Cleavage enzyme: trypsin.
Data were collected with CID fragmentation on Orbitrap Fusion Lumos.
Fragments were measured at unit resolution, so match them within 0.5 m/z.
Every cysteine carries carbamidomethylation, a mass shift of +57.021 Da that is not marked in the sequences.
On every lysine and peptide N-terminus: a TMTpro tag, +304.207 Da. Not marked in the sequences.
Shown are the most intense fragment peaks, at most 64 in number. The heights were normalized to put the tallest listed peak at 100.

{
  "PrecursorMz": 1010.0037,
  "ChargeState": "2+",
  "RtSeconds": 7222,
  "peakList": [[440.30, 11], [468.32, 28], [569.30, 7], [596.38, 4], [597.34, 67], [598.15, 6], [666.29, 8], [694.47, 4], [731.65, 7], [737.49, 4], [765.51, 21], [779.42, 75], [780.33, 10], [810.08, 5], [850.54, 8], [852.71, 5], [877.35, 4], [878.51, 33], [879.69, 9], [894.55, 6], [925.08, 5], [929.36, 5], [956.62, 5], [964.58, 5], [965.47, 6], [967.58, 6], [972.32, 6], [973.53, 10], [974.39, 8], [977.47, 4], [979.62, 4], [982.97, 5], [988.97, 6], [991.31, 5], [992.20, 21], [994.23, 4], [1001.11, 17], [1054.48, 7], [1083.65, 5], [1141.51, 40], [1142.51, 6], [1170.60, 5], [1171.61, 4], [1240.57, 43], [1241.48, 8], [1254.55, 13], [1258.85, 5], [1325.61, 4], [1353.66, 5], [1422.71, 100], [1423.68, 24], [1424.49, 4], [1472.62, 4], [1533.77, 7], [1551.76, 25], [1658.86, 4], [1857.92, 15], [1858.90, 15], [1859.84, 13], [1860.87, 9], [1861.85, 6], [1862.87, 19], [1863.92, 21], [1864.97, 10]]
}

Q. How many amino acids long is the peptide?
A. The peptide is 14 residues long.

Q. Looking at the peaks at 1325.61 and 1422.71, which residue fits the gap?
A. Taking the difference yields 97.10, in agreement with proline (P), residue mass 97.05.

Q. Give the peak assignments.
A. [(779.42, "y6"), (894.55, "y7 +D"), (1054.48, "y8 +C"), (1141.51, "y9 +S"), (1254.55, "y10 +I"), (1325.61, "y11 +A"), (1422.71, "y12 +P"), (1551.76, "y13 +E"), (468.32, "b1 +Y"), (597.34, "b2 +E"), (694.47, "b3 +P"), (765.51, "b4 +A"), (878.51, "b5 +I"), (965.47, "b6 +S"), (1240.57, "b8 +CD"), (1353.66, "b9 +L"), (1658.86, "b12 +SAF"), (877.35, "y7-NH3"), (1533.77, "y13-H2O"), (440.30, "a1"), (569.30, "a2"), (737.49, "a4"), (850.54, "a5"), (666.29, "y5 or a3"), (1001.11, "precursor-H2O++"), (598.15, "b2 13C"), (780.33, "y6 13C"), (879.69, "b5 13C"), (1142.51, "y9 13C"), (1241.48, "b8 13C"), (1423.68, "y12 13C")]

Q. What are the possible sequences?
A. YEPAISCDLSAFWR
Confidence in the match: 99%

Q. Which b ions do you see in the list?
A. b1, b2, b3, b4, b5, b6, b8, b9 and b12.